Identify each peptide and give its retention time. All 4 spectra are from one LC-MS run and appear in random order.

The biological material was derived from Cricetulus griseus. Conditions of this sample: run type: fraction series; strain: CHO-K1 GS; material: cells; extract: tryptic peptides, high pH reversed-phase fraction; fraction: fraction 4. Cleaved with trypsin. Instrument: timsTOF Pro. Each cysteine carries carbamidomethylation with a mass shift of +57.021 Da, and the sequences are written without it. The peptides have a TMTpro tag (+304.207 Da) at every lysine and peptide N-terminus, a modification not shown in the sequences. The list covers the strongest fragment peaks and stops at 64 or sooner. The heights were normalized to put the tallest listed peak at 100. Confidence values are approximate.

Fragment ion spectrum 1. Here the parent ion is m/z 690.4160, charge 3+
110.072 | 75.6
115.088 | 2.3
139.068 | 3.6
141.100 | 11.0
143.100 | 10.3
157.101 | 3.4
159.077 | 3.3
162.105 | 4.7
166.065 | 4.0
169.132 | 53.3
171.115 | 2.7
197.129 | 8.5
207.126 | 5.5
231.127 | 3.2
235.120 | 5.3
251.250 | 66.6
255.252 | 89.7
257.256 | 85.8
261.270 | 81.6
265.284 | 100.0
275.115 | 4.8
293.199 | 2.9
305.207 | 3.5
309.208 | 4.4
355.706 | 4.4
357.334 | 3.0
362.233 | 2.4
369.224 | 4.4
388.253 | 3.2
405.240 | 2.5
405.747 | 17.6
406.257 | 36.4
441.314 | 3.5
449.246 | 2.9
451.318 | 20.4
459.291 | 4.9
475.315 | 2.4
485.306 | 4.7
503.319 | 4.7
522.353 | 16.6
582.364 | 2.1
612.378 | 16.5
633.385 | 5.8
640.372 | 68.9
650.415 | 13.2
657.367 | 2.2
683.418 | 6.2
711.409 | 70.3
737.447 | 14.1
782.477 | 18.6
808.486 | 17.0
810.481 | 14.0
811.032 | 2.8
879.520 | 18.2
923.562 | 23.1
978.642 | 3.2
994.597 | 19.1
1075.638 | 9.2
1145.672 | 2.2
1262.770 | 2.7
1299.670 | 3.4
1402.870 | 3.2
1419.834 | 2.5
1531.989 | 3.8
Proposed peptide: TPHAVLAPVAASQAK [confident, 99%]
Fragment ions:
mz,ion
451.318,y1 +K
522.353,y2 +A
650.415,y3 +Q
737.447,y4 +S
369.224,y4^2
808.486,y5 +A
879.520,y6 +A
1075.638,y8 +PV
406.257,b1 +T
503.319,b2 +P
640.372,b3 +H
711.409,b4 +A
810.481,b5 +V
405.747,b5^2
923.562,b6 +L
994.597,b7 +A
1419.834,b12
633.385,y3-NH3
485.306,b2-H2O
475.315,a2
612.378,a3
683.418,a4
159.077,internal AS
169.132,internal PV-CO
197.129,internal PV
235.120,internal PH
110.072,immonium H
Elution time: 82.1 minutes

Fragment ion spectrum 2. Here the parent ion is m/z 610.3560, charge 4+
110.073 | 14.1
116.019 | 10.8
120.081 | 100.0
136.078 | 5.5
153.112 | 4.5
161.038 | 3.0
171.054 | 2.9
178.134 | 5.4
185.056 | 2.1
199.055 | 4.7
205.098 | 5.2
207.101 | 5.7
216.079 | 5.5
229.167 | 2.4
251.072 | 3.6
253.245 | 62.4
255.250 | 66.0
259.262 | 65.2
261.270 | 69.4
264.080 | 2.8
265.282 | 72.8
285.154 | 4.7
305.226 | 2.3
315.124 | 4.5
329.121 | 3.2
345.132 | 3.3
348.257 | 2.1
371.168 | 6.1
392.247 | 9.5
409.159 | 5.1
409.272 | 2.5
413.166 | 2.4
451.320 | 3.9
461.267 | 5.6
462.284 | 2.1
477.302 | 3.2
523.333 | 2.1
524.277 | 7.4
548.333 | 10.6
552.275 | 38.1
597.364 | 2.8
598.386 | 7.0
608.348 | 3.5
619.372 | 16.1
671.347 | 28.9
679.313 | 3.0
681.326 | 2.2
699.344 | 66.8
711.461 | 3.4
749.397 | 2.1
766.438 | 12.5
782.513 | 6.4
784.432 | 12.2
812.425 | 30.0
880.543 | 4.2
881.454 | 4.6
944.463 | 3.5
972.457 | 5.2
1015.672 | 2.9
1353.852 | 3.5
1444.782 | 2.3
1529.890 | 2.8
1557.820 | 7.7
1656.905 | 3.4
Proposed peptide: ATAAFILANEHNVALFK [confident, 99%]
Fragment ions:
mz,ion
451.320,y1 +K
598.386,y2 +F
711.461,y3 +L
782.513,y4 +A
477.302,b2 +AT
548.333,b3 +A
619.372,b4 +A
766.438,b5 +F
1557.820,b12
1656.905,b13 +V
348.257,a1
285.154,internal NVA
110.073,immonium H
120.081,immonium F
Elution time: 140.9 minutes

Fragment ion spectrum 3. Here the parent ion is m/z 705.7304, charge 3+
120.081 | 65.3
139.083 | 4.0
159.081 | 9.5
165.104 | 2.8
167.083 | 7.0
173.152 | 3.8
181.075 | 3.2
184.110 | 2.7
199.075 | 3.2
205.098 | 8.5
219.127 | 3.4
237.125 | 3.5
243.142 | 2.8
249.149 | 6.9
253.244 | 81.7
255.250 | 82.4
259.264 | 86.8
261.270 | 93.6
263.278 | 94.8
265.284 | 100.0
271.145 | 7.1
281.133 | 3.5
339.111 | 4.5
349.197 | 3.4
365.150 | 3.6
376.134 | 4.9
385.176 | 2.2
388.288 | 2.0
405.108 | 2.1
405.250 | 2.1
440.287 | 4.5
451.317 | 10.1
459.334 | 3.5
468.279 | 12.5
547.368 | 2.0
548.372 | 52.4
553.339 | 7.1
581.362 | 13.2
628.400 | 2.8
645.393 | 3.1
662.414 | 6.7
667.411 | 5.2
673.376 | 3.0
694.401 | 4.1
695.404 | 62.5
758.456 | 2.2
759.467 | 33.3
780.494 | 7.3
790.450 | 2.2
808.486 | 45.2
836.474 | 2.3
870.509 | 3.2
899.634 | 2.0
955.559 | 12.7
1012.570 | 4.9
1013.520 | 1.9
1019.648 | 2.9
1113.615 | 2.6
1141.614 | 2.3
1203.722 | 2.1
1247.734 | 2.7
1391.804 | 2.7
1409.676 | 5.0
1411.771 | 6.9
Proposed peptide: YLNIFGESQPNPK [confident, 99%]
Fragment ions:
mz,ion
451.317,y1 +K
548.372,y2 +P
662.414,y3 +N
759.467,y4 +P
468.279,b1 +Y
581.362,b2 +L
695.404,b3 +N
808.486,b4 +I
955.559,b5 +F
1012.570,b6 +G
1141.614,b7 +E
645.393,y3-NH3
870.509,y5-NH3
440.287,a1
667.411,a3
780.494,a4
120.081,immonium F
Elution time: 127.1 minutes

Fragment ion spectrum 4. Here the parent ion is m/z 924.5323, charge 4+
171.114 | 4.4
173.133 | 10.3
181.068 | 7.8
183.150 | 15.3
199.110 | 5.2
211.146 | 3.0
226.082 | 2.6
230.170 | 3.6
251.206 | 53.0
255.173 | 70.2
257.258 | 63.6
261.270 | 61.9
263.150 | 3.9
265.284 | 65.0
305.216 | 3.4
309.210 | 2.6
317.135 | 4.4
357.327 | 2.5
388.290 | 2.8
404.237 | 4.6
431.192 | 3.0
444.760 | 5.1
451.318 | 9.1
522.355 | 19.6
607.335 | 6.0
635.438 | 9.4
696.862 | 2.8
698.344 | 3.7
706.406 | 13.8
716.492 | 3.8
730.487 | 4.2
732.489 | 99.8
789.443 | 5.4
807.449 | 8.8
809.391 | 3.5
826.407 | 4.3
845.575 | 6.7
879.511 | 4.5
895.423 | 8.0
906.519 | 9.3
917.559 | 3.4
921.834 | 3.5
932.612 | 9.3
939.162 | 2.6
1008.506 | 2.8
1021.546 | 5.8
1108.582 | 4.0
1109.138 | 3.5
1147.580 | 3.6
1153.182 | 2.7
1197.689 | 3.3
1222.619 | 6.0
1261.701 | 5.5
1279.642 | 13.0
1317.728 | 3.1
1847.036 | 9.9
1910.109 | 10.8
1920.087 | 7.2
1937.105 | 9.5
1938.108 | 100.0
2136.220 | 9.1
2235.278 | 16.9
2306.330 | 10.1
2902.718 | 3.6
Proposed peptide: STNVTVDSGGGLLKPTVASQNQSLPIAK [confident, 99%]
Fragment ions:
mz,ion
451.318,y1 +K
522.355,y2 +A
635.438,y3 +I
732.489,y4 +P
845.575,y5 +L
932.612,y6 +S
879.511,y14^2
607.335,b3 +STN
706.406,b4 +V
807.449,b5 +T
906.519,b6 +V
1021.546,b7 +D
1108.582,b8 +S
1222.619,b10 +GG
1279.642,b11 +G
1938.108,b14 +LLK
2136.220,b16 +PT
2235.278,b17 +V
2306.330,b18 +A
789.443,b5-H2O
1147.580,b9-H2O
1920.087,b14-H2O
1109.138,b17-H2O^2
1910.109,a14
171.114,internal GL
716.492,internal GLLK
305.216,cleaved tag
Elution time: 122.3 minutes